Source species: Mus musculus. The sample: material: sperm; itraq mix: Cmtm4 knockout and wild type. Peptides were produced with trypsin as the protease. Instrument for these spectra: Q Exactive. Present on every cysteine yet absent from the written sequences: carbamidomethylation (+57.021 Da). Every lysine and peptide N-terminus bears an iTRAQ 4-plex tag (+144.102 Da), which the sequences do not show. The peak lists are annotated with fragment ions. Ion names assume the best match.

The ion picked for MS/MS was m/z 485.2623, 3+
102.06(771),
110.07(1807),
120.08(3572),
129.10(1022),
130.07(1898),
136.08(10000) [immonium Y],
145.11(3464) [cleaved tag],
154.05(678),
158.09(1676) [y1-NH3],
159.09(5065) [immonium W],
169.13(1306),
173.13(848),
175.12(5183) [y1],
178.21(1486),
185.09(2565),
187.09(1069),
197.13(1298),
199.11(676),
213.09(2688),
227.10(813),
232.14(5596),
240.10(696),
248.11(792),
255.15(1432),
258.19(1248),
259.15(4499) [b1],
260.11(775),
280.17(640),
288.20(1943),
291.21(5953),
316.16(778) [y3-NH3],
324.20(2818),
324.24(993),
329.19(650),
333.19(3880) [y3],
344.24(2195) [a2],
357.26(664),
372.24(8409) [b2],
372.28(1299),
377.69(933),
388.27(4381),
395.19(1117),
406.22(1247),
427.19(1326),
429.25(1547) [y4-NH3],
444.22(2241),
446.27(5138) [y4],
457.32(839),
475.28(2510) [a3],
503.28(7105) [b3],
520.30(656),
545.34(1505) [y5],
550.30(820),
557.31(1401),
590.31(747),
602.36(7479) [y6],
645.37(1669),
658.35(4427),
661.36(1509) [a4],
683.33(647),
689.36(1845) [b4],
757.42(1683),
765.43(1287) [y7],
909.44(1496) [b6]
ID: NLMWYGVLGTR - 99%
Mods: only the fixed ones
Chemical formula: C64[13C]3H104N17[15N]O16S
Calculated mass: 1452.7669 Da
Error: -1.3 ppm
Backbone bonds with an ion: 9 of 10
From protein: Diacylglycerol kinase eta (Dgkh, D3YXJ0)
Position in protein: 796-806
Protein's organism: Mus musculus